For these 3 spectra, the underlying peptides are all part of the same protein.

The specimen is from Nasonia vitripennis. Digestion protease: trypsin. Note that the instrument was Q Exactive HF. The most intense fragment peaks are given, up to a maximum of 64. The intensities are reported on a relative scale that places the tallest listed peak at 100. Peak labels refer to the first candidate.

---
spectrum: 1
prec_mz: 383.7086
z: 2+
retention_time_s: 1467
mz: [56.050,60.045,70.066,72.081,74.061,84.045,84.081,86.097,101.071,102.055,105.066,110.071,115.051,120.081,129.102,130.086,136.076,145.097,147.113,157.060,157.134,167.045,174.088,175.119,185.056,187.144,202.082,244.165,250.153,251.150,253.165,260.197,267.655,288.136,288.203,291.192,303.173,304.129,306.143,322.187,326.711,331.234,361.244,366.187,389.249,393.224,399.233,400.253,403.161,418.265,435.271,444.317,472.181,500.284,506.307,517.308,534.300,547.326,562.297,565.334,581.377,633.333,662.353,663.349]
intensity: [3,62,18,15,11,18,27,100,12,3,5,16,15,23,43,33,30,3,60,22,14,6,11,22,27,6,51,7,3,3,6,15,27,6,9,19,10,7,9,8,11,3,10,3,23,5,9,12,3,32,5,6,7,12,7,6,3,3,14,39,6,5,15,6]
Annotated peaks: 60.05 [a1]; 74.06 [imm(T)]; 84.08 [imm(K-NH3)]; 86.10 [imm(L/I)]; 120.08 [imm(F)]; 129.10 [y1-H2O]; 130.09 [y1-NH3]; 147.11 [y1]; 174.09 [a2]; 185.06 [b2-NH3]; 202.08 [b2]; 260.20 [y2]; 288.14 [internal FGT-H2O]; 306.14 [internal FGT]; 361.24 [y3]; 400.25 [y4-H2O]; 418.27 [y4]; 547.33 [y5-H2O]; 565.33 [y5]; 662.35 [y6-NH3]
Best hit: SNFGTIK
Certainty: very strong, 99%
Probably mixed in: LREYAQTLR, 3+, precursor 383.88. Ions: 175.12 [y1]; 288.20 [y2]; 389.25 [y3]; 399.23 [b3]; 517.31 [y4]; 562.30 [b4]; 633.33 [b5]

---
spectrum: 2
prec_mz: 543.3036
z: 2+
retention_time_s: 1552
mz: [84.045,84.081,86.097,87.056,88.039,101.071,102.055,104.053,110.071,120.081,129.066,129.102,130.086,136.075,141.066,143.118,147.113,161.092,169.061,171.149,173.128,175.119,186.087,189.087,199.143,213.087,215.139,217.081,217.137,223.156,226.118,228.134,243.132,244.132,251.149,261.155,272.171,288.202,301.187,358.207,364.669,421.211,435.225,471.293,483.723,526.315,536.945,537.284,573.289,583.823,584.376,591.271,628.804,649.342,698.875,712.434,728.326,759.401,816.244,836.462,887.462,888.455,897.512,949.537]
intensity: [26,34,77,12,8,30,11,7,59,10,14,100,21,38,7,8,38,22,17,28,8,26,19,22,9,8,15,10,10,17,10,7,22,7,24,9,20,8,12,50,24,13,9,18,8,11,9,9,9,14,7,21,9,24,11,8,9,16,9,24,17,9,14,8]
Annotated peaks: 84.05 [imm(Q-NH3)]; 84.08 [imm(K-NH3)]; 86.10 [imm(L/I)]; 101.07 [imm(Q)]; 129.10 [y1-H2O]; 130.09 [y1-NH3]; 147.11 [y1]; 161.09 [a2]; 189.09 [b2]; 301.19 [y3]; 358.21 [y4]; 471.29 [y5]; 584.38 [y6]; 712.43 [y7]; 897.51 [y9]
Best hit: TSGQQILGPGK
Certainty: very strong, 99%

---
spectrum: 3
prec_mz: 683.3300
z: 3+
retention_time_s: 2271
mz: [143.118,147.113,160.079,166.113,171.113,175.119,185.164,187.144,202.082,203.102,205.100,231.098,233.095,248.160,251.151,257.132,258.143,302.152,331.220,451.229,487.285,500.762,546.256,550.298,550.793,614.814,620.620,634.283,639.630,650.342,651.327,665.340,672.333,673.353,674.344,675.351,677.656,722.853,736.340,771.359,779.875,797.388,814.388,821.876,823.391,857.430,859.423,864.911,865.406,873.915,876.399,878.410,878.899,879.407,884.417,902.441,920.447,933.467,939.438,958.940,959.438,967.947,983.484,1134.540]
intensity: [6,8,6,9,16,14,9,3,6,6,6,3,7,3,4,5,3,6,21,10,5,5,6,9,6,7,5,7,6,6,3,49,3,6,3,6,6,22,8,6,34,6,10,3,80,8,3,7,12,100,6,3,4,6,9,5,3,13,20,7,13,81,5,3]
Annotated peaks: 143.12 [a2]; 166.11 [y2²⁺]; 171.11 [b2]; 175.12 [y1]; 202.08 [internal SN]; 203.10 [internal TE-CO]; 205.10 [internal MT-CO]; 231.10 [internal TE]; 233.10 [internal MT]; 302.15 [b3]; 331.22 [y2]; 451.23 [y8²⁺]; 500.76 [y9²⁺]; 550.30 [y10²⁺]; 614.81 [y11²⁺]; 665.34 [y12²⁺]; 677.66 [precursor-NH3³⁺]; 722.85 [y13²⁺]; 771.36 [y14-NH3²⁺]; 779.88 [y14²⁺]; 797.39 [y7-NH3]; 814.39 [y15-H2O²⁺]; 823.39 [y15²⁺]; 864.91 [y16-H2O²⁺]; 865.41 [y16-NH3²⁺]; 873.92 [y16²⁺]; 884.42 [y8-NH3]; 939.44 [y17²⁺]; 958.94 [y18-H2O²⁺]; 959.44 [y18-NH3²⁺]; 967.95 [y18²⁺]; 983.48 [y9-NH3]
Best hit: LGMTSNDTEVVSPSPSDRR
Certainty: very strong, 99%

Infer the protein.
NSFL1 cofactor p47 (100116785, A0A7M7G2F7).

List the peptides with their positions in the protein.
SNFGTIK (93-99), TSGQQILGPGK (123-133), LGMTSNDTEVVSPSPSDRR (172-190).

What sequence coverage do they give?
37 of the 387 residues, or 10%.